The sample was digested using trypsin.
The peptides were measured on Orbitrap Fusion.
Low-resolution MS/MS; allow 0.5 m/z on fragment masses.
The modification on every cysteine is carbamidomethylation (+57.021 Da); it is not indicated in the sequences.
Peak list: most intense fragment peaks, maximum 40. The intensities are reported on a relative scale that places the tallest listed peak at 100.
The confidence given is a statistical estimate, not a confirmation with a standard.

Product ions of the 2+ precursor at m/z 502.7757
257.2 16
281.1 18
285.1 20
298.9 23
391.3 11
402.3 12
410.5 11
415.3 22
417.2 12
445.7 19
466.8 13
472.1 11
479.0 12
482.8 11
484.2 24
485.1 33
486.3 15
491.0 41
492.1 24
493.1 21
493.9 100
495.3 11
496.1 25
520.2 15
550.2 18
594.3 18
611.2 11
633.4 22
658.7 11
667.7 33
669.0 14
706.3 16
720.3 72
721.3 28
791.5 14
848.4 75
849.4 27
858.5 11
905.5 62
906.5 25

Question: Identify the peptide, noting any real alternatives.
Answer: {"VGGASIELMK": 0.99}

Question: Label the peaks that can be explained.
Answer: 391.3 y_3; 520.2 y_4; 633.4 y_5; 720.3 y_6; 791.5 y_7; 848.4 y_8; 905.5 y_9; 285.1 b_4; 485.1 b_6; 858.5 b_9; 493.9 parent-H2O 2+; 721.3 y_6 isotope; 849.4 y_8 isotope; 906.5 y_9 isotope

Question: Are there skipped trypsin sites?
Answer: Zero.